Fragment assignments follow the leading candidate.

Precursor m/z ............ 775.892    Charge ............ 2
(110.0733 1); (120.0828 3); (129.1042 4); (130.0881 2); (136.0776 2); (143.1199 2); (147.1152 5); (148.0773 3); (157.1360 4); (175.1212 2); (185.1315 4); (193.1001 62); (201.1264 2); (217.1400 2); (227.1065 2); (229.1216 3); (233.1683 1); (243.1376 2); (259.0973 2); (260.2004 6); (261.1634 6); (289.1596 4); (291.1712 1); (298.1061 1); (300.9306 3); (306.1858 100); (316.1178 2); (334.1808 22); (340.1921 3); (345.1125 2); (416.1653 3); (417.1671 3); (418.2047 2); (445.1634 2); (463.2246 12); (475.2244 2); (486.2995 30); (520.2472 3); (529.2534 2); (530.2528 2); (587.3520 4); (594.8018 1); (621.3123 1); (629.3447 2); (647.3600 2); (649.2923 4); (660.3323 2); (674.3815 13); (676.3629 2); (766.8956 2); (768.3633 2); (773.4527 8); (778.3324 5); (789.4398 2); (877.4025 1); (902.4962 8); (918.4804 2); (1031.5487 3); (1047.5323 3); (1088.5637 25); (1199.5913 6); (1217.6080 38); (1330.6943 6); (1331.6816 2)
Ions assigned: 129.1042: y1-H2O, 130.0881: y1-NH3, 136.0776: imm. Y, 147.1152: y1, 193.1001: a1, 201.1264: int(EV-CO), 227.1065: int(PE), 229.1216: int(EV), 243.1376: int(LE), 259.0973: int(EE), 260.2004: y2, 298.1061: int(EGE-H2O), 306.1858: a2, 316.1178: int(EGE), 334.1808: b2, 340.1921: int(PEL), 445.1634: int(EGEE), 463.2246: b3, 486.2995: y4, 520.2472: b4, 587.3520: y5, 649.2923: b5, 674.3815: y6, 766.8956: p-H2O²⁺, 773.4527: y7, 778.3324: b6, 877.4025: b7, 902.4962: y8, 1031.5487: y9, 1088.5637: y10, 1199.5913: y11-H2O, 1217.6080: y11, 1330.6943: y12
Peptide: [+57.0215]-YLEGEEVSTPELK - 80%

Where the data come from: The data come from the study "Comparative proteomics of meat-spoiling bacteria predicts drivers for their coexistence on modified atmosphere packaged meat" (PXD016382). Sample conditions: material: bacterial cells; medium: meat simulation medium; time: exponential growth phase. Proteolytic enzyme: trypsin. Measured on Q Exactive HF-X (HCD).